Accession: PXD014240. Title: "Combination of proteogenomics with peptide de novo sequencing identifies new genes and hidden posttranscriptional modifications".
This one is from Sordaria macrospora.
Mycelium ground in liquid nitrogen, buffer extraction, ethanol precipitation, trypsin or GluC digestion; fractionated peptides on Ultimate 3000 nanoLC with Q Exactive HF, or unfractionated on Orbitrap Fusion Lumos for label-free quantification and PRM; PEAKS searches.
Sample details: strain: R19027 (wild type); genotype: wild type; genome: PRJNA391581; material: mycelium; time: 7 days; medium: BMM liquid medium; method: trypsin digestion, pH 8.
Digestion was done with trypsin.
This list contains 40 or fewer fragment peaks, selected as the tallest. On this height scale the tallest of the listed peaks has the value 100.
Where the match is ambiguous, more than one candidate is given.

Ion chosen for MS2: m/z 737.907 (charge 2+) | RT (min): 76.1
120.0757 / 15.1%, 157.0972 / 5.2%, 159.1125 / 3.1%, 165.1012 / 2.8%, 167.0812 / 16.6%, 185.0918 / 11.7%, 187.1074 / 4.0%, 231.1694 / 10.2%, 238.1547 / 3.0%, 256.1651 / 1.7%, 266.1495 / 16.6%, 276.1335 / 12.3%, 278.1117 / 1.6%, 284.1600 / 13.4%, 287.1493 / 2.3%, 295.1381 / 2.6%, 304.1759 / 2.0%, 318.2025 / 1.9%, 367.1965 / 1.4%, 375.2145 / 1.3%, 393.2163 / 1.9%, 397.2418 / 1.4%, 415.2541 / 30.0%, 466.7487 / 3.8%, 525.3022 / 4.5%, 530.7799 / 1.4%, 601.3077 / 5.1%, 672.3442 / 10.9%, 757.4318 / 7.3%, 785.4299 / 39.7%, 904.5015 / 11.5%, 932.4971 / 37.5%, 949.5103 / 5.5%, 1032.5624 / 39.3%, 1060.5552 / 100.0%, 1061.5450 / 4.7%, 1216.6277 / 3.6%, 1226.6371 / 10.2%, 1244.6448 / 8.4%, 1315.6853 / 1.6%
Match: FRAPEALFQPSVL - 0.99
Mods: none | Formula: C70H107N17O18 | Calculated monoisotopic mass: 1473.7980 Da | Intensity explained: 90% | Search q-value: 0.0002 | Measured neutral mass: 1473.799 Da | Peptide ends: one end was not made by the enzyme | Order taken from the database: F1-R2, P4-E5, V12-L13
Fragment matches:
120.0757 / 15.1% (?), 157.0972 / 5.2% (internal-PS-CO), 159.1125 / 3.1% (internal-SV-CO), 165.1012 / 2.8% (?), 167.0812 / 16.6% (internal-PS-H2O), 185.0918 / 11.7% (internal-PS), 187.1074 / 4.0% (internal-SV), 231.1694 / 10.2% (y2), 238.1547 / 3.0% (?), 256.1651 / 1.7% (?), 266.1495 / 16.6% (internal-PSV-H2O), 276.1335 / 12.3% (internal-FQ), 278.1117 / 1.6% (?), 284.1600 / 13.4% (internal-PSV), 287.1493 / 2.3% (b2-NH3), 295.1381 / 2.6% (?), 304.1759 / 2.0% (b2), 318.2025 / 1.9% (y3), 367.1965 / 1.4% (?), 375.2145 / 1.3% (b3), 393.2163 / 1.9% (b7++), 397.2418 / 1.4% (y4-H2O), 415.2541 / 30.0% (y4), 466.7487 / 3.8% (b8++), 525.3022 / 4.5% (y5-H2O), 530.7799 / 1.4% (b9++), 601.3077 / 5.1% (b5), 672.3442 / 10.9% (b6), 757.4318 / 7.3% (a7), 785.4299 / 39.7% (b7), 904.5015 / 11.5% (a8), 932.4971 / 37.5% (b8), 949.5103 / 5.5% (?), 1032.5624 / 39.3% (a9), 1060.5552 / 100.0% (b9), 1061.5450 / 4.7% (?), 1216.6277 / 3.6% (?), 1226.6371 / 10.2% (b11-H2O), 1244.6448 / 8.4% (b11), 1315.6853 / 1.6% (?)